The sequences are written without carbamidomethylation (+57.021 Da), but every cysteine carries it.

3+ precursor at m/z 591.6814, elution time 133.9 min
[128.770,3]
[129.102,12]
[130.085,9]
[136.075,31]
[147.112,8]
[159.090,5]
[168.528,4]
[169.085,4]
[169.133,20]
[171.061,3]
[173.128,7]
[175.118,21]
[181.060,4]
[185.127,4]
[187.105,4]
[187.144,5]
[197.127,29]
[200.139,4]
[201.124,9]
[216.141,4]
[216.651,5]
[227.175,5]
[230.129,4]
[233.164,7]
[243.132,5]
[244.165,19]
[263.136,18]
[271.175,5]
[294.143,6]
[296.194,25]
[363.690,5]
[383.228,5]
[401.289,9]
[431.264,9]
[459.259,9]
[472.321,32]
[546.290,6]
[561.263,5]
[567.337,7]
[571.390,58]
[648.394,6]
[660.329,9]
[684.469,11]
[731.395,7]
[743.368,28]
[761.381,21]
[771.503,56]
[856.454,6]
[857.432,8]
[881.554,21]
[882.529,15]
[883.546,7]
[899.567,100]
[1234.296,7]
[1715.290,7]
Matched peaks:
  136.08 Imm-Y
  169.13 a2
  173.13 internal-SL-28
  175.12 y1
  185.13 internal-AI
  197.13 b2
  201.12 internal-SL
  227.18 internal-II
  263.14 internal-VY
  271.18 y2-17
  296.19 b3
  401.29 y3
  431.26 a4
  459.26 b4
  472.32 y4
  546.29 b5
  571.39 y5
  660.33 b6
  684.47 y6
  743.37 b7-18
  761.38 b7
  771.50 y7
  856.45 b8-18
  857.43 b8-17
  881.55 y8-18
  882.53 y8-17
  899.57 y8
Suggested sequence: PVVYSNTIQSLVAIIR (secure, 99%)
Modified residues: none
Calculated mass: 1772.0196 Da
Precursor error: +1.5 ppm
Explained intensity: 77%
Backbone bonds with an ion: 13 of 15
From protein: GNAO (MEDL_18185, A0A8S3RAD4)
Order not fixed by the main ion series: P1-V2

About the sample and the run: Taxon: Mytilus edulis. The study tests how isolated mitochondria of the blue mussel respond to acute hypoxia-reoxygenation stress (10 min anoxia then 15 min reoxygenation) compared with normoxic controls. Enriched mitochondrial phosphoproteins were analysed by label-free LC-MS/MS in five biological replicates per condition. Sample details: material: digestive gland mitochondria; extract: phosphoprotein enrichment; treatment: hypoxia-reoxygenation (10 min anoxia, 15 min reoxygenation). Protease used: trypsin. Instrument = Q Exactive.